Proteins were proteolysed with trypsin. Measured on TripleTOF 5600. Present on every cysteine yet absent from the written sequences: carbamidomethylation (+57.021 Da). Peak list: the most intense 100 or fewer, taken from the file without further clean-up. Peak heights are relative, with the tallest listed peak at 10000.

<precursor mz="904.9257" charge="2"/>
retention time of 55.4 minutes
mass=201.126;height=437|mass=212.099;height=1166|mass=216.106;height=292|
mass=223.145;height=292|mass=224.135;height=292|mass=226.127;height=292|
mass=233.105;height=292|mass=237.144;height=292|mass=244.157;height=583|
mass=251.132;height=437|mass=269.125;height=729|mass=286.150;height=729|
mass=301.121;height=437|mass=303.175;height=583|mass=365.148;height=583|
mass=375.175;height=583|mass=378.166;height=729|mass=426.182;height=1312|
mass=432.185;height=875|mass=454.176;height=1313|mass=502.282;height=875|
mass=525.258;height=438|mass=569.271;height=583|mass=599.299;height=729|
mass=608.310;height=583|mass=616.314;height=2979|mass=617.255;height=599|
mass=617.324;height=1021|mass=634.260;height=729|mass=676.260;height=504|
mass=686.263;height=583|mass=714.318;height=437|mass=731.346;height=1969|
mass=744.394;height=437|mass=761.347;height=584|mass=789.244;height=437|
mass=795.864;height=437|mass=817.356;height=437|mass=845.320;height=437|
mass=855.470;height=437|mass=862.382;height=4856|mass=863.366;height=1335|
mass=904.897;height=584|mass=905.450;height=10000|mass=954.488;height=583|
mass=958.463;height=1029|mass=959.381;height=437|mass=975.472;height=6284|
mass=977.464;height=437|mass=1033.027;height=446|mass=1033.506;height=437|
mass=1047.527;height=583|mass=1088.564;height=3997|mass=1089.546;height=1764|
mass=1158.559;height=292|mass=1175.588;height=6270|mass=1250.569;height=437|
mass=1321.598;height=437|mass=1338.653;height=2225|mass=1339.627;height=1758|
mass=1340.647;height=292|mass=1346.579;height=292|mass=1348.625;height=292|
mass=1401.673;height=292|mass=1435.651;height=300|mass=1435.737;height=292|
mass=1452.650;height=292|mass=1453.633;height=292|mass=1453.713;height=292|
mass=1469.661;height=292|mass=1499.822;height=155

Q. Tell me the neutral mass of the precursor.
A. 1807.837 Da, calculated as (m/z − 1.00728) × 2.

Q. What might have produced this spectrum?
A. AMGPNYSIIMDNGAAQR (0.99)

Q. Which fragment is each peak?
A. 303.18 -> y2 +QR | 502.28 -> y5 +GAA | 616.31 -> y6 +N | 731.35 -> y7 +D | 862.38 -> y8 +M | 975.47 -> y9 +I | 1088.56 -> y10 +I | 1175.59 -> y11 +S | 1338.65 -> y12 +Y | 634.26 -> b6 | 1435.65 -> b14 | 286.15 -> y2-17 | 599.30 -> y6-17 | 714.32 -> y7-17 | 958.46 -> y9-17 | 1158.56 -> y11-17 | 1321.60 -> y12-17 | 454.18 -> b5-17 | 817.36 -> b8-17 | 1346.58 -> b13-18 | 269.13 -> int GPN | 365.15 -> int NYS

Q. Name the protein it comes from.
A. DNA sliding clamp PCNA (zgc:152830, A0A8C7Q5C0), residues 386 to 402 (shared; other genes: 1).

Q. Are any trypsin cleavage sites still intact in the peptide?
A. The peptide contains none.

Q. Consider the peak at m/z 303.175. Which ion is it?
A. Peak at m/z 303.175, assigned y2: the last 2 residues (QR), charge 1+.

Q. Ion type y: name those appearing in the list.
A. y2, y5, y6, y7, y8, y9, y10, y11 and y12.